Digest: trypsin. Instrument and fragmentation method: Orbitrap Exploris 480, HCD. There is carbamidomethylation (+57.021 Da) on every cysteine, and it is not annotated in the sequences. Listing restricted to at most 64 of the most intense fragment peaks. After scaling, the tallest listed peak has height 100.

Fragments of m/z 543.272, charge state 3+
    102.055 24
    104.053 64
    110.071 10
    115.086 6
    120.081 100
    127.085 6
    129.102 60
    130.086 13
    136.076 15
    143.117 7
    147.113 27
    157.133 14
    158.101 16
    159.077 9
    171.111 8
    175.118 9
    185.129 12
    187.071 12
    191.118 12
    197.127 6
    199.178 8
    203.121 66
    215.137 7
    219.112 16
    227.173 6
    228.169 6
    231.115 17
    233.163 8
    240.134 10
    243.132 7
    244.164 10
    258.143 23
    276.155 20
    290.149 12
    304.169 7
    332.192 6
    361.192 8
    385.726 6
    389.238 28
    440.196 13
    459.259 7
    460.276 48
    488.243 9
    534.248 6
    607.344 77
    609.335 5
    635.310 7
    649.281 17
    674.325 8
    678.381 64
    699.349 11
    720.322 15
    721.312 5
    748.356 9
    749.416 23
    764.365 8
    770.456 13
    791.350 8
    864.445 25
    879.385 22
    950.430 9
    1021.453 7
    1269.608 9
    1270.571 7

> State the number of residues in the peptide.
The peptide is 14 residues long.

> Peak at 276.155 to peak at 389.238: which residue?
The spacing comes out at 113.083. That corresponds to leucine or isoleucine (L/I), residue mass 113.084.

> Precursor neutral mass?
The value is 1626.794 Da, the product of (m/z − 1.00728) and 3.

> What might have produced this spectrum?
MVKEFEDAAFALEK, 99%

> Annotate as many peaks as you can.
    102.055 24 imm E
    104.053 64 imm M
    110.071 10 ?
    115.086 6 ?
    120.081 100 imm F
    127.085 6 ?
    129.102 60 y1-H2O
    130.086 13 y1-NH3
    136.076 15 ?
    143.117 7 ?
    147.113 27 y1
    157.133 14 internal AL-CO
    158.101 16 ?
    159.077 9 internal DA-CO
    171.111 8 ?
    175.118 9 ?
    185.129 12 internal AL
    187.071 12 internal DA
    191.118 12 internal AF-CO
    197.127 6 ?
    199.178 8 ?
    203.121 66 a2
    215.137 7 internal LE-CO
    219.112 16 internal AF
    227.173 6 ?
    228.169 6 internal VK
    231.115 17 b2
    233.163 8 ?
    240.134 10 ?
    243.132 7 internal LE
    244.164 10 ?
    258.143 23 y2-H2O
    276.155 20 y2
    290.149 12 internal AAF
    304.169 7 ?
    332.192 6 ?
    361.192 8 ?
    385.726 6 ?
    389.238 28 y3
    440.196 13 b7(2+)
    459.259 7 ?
    460.276 48 y4
    488.243 9 y9-H2O(2+)
    534.248 6 ?
    607.344 77 y5
    609.335 5 ?
    635.310 7 ?
    649.281 17 ?
    674.325 8 ?
    678.381 64 y6
    699.349 11 y12(2+)
    720.322 15 ?
    721.312 5 ?
    748.356 9 ?
    749.416 23 y7
    764.365 8 b6
    770.456 13 ?
    791.350 8 ?
    864.445 25 y8
    879.385 22 b7
    950.430 9 b8
    1021.453 7 b9
    1269.608 9 y11
    1270.571 7 ?

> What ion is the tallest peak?
m/z 120.081 corresponds to imm F, i.e. the immonium ion of phenylalanine.